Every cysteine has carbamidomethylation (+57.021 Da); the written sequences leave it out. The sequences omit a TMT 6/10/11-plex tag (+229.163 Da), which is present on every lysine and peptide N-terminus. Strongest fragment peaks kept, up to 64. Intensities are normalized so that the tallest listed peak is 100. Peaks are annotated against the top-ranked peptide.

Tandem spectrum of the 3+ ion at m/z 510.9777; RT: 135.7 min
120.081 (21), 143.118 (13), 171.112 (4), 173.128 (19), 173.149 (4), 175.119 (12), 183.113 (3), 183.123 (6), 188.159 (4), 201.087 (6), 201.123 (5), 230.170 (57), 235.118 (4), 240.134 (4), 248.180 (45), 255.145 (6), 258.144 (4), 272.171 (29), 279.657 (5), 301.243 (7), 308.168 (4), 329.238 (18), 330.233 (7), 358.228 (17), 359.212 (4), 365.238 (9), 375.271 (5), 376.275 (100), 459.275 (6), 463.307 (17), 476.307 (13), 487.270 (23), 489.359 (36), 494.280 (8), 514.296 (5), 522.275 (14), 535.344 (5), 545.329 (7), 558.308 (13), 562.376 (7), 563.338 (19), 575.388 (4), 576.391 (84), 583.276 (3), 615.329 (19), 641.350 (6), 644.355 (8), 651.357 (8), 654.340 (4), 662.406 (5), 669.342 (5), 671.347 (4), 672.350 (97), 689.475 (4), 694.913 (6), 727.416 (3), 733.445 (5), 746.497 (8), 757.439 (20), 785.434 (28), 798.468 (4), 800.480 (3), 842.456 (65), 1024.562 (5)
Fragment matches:
int. GL-CO: 143.12
int. GL: 171.11
int. IS-CO: 173.13
int. IS-H2O: 183.11
int. EA: 201.09
int. IS: 201.12
tag ion: 230.17
int. GIS-H2O: 240.13
int. GIS: 258.14
a(1): 330.23
b(1): 358.23
y(5)-NH3 2+: 365.24
y(1): 376.28
a(2): 459.28
b(2): 487.27
y(2): 489.36
b(3): 558.31
y(3): 576.39
b(4): 615.33
a(5): 644.36
b(5)-H2O: 654.34
b(5): 672.35
y(4): 689.48
y(5): 746.50
a(6): 757.44
b(6): 785.43
b(7): 842.46
b(9)-H2O: 1024.56
Top candidate: QEAGGLGISIK [secure, 99%]
Modified residues: only the fixed ones; Monoisotopic mass: 1529.9183 Da; Precursor error: -4.6 ppm; Bonds covered: 10 of 10; Protein match: Beta-2-syntrophin (SNTB2, Q13425); Species: Homo sapiens; Neutral mass: 1529.911 Da; Residues whose order the peaks leave open: none

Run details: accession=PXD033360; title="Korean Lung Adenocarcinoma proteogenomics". The sample was obtained from Homo sapiens. Recorded for this sample: material: lung tissue; clinical group: never-smoker lung adenocarcinoma without EGFR or ALK alteration; extract: tryptic peptides, high-pH reversed-phase fraction, global proteome; fraction: 2. Digestion was done with trypsin. Which instrument and fragmentation? Q Exactive and HCD.